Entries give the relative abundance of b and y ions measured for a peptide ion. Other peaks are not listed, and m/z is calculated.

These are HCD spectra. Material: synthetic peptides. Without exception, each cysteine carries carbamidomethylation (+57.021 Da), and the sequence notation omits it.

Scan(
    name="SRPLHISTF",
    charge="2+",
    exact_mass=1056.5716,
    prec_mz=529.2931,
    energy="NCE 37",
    m_z=[166.086, 244.140, 267.134, 296.172, 352.714, 354.166, 396.230, 446.754, 454.277, 591.336, 704.420, 791.452],
    abundance=[30, 6, 17, 62, 7, 3, 26, 3, 26, 100, 12, 11],
    ion=["y1", "b2", "y2", "b5²⁺", "b6²⁺", "y3", "b7²⁺", "b8²⁺", "b4", "b5", "b6", "b7"]
)

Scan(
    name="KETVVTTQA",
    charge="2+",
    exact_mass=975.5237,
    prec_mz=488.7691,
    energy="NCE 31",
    m_z=[218.114, 258.145, 319.161, 359.193, 420.209, 458.261, 557.329, 658.377, 759.425],
    abundance=[51, 29, 13, 24, 7, 100, 92, 58, 26],
    ion=["y2", "b2", "y3", "b3", "y4", "b4", "b5", "b6", "b7"]
)

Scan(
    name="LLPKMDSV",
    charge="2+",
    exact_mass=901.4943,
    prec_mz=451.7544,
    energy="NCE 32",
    m_z=[118.086, 205.118, 227.175, 320.145, 338.670, 451.186, 579.281, 676.333, 789.417],
    abundance=[9, 9, 19, 1, 32, 7, 16, 100, 2],
    ion=["y1", "y2", "b2", "y3", "y6²⁺", "y4", "y5", "y6", "y7"]
)

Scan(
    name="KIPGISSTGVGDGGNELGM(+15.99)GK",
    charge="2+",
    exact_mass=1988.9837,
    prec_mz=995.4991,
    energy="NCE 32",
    m_z=[147.113, 204.134, 242.186, 351.170, 408.191, 509.345, 521.275, 650.318, 764.361, 784.456, 821.382, 874.910, 878.404, 931.452, 940.546, 993.431, 1050.452, 1112.595, 1149.521, 1206.542, 1307.590, 1394.622, 1469.723, 1481.654, 1651.759, 1748.812],
    abundance=[5, 17, 7, 8, 26, 2, 16, 4, 2, 3, 4, 100, 24, 7, 5, 5, 32, 5, 7, 20, 7, 9, 3, 15, 3, 8],
    ion=["y1", "y2", "b2", "y3", "y4", "b5", "y5", "y6", "y7", "b8", "y8", "y19²⁺", "y9", "y20²⁺", "b10", "y10", "y11", "b12", "y12", "y13", "y14", "y15", "b16", "y16", "y18", "y19"]
)

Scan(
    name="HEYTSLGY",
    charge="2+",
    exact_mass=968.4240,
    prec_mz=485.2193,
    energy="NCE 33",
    m_z=[182.081, 239.103, 267.109, 352.187, 430.172, 531.220, 618.252, 703.330, 731.336, 788.357],
    abundance=[100, 58, 41, 1, 14, 7, 22, 8, 6, 10],
    ion=["y1", "y2", "b2", "y3", "b3", "b4", "b5", "y6", "b6", "b7"]
)

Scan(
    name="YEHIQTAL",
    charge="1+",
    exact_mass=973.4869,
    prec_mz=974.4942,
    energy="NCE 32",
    m_z=[132.102, 430.172, 432.245, 543.256, 671.315, 682.388, 772.362, 843.400],
    abundance=[1, 100, 2, 27, 16, 7, 9, 7],
    ion=["y1", "b3", "y4", "b4", "b5", "y6", "b6", "b7"]
)

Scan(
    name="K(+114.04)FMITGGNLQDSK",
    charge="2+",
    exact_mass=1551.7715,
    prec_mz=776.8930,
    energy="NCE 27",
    m_z=[147.113, 234.145, 349.172, 390.214, 477.230, 521.254, 590.314, 634.338, 735.386, 761.379, 818.400, 919.448, 1032.532, 1163.573, 1204.614, 1310.641, 1319.641],
    abundance=[8, 14, 13, 30, 11, 46, 6, 35, 19, 9, 42, 100, 64, 81, 5, 16, 7],
    ion=["y1", "y2", "y3", "b2", "y4", "b3", "y5", "b4", "b5", "y7", "y8", "y9", "y10", "y11", "b10", "y12", "b11"]
)

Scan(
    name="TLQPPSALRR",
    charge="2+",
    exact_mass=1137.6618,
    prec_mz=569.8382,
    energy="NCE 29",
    m_z=[175.119, 215.139, 343.198, 350.217, 398.743, 462.772, 519.314, 699.426, 796.479, 924.537, 964.557],
    abundance=[11, 16, 13, 3, 100, 30, 7, 11, 50, 5, 9],
    ion=["y1", "b2", "b3", "y6²⁺", "y7²⁺", "y8²⁺", "y9²⁺", "y6", "y7", "y8", "b9"]
)

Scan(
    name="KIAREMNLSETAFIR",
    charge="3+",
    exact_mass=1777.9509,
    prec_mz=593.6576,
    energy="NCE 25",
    m_z=[175.119, 242.186, 288.203, 365.207, 412.219, 422.229, 435.271, 468.761, 478.771, 506.309, 522.287, 586.808, 607.356, 637.332, 672.851, 729.408, 736.399, 746.385, 769.393, 802.927, 823.431, 825.935, 843.451, 936.515, 956.535, 1050.558],
    abundance=[16, 7, 5, 4, 5, 25, 23, 4, 70, 33, 46, 36, 67, 23, 11, 4, 56, 4, 83, 5, 71, 100, 13, 7, 8, 5],
    ion=["y1", "b2", "y2", "b6²⁺", "y7²⁺", "b7²⁺", "y3", "y8²⁺", "b8²⁺", "y4", "b9²⁺", "b10²⁺", "y5", "b11²⁺", "b12²⁺", "b6", "y6", "b13²⁺", "y13²⁺", "b14²⁺", "y7", "y14²⁺", "b7", "y8", "b8", "y9"]
)

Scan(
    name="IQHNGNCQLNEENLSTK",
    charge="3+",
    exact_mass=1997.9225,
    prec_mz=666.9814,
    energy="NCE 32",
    m_z=[147.113, 242.150, 248.160, 332.662, 335.193, 379.209, 412.677, 448.277, 476.706, 493.252, 533.248, 550.273, 562.320, 590.270, 654.791, 664.316, 691.362, 820.405, 824.347, 879.397, 926.916, 934.448, 952.405, 1047.532, 1065.489, 1175.590, 1179.532],
    abundance=[12, 10, 17, 15, 39, 13, 35, 13, 24, 9, 6, 8, 28, 2, 2, 32, 39, 44, 27, 3, 2, 100, 30, 33, 8, 3, 1],
    ion=["y1", "b2", "y2", "b6²⁺", "y3", "b3", "b7²⁺", "y4", "b8²⁺", "b4", "b9²⁺", "b5", "y5", "b10²⁺", "b11²⁺", "b6", "y6", "y7", "b7", "y15²⁺", "b16²⁺", "y8", "b8", "y9", "b9", "y10", "b10"]
)

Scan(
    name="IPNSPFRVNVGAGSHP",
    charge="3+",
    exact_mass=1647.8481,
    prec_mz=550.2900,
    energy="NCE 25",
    m_z=[116.071, 211.144, 325.187, 412.219, 525.242, 562.814, 570.799, 619.325, 662.841, 698.870, 719.863, 767.400, 768.389],
    abundance=[35, 15, 4, 8, 19, 8, 4, 54, 50, 8, 100, 27, 88],
    ion=["y1", "b2", "b3", "b4", "y6", "b10²⁺", "y11²⁺", "y12²⁺", "y13²⁺", "b14²⁺", "y14²⁺", "b15²⁺", "y15²⁺"]
)

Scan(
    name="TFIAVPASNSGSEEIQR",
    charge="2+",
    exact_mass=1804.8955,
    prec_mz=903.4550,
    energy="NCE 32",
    m_z=[175.119, 249.123, 303.178, 362.207, 416.262, 433.245, 532.313, 545.304, 637.802, 687.336, 818.400, 905.432, 1019.475, 1106.507, 1177.544, 1274.597, 1373.666, 1444.703],
    abundance=[2, 20, 2, 25, 3, 21, 3, 2, 10, 2, 3, 3, 3, 5, 4, 100, 5, 5],
    ion=["y1", "b2", "y2", "b3", "y3", "b4", "b5", "y4", "y12²⁺", "y13²⁺", "y7", "y8", "y9", "y10", "y11", "y12", "y13", "y14"]
)